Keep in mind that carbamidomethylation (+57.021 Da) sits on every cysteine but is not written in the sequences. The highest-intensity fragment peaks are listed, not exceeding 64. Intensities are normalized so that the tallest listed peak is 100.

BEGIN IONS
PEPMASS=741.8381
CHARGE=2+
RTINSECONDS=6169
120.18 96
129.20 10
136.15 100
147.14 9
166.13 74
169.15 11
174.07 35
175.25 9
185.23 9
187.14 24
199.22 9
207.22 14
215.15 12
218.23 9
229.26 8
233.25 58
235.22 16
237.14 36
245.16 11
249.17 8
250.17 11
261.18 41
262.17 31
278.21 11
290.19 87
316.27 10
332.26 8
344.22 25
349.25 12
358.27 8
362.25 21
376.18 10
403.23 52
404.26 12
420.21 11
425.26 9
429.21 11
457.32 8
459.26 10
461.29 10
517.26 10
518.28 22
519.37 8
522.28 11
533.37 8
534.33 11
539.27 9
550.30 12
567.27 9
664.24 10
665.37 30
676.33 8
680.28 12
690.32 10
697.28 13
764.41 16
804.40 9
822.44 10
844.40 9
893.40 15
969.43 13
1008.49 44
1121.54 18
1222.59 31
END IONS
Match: AW(+31.99)LFGTNFNYAF
Assignment confidence: fairly high
Mass error: +0.1 ppm
Share of listed intensity explained: 40%
Matched peaks: 120.18 Imm-F; 136.15 Imm-Y; 166.13 y1; 237.14 y2; 290.19 b2; 403.23 b3; 404.26 b3 iso1; 522.28 a4; 550.30 b4; 690.32 b6-H2O; 804.40 b7-H2O; 822.44 b7; 969.43 b8

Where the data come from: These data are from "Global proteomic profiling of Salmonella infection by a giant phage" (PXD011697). Sample from Salmonella phage SPN3US. Sample conditions: material: cells; medium: M9CA medium with glucose. The sample was digested using trypsin. Spectrometer: Orbitrap Fusion Lumos. MS2 resolution: low (0.5 m/z tolerance).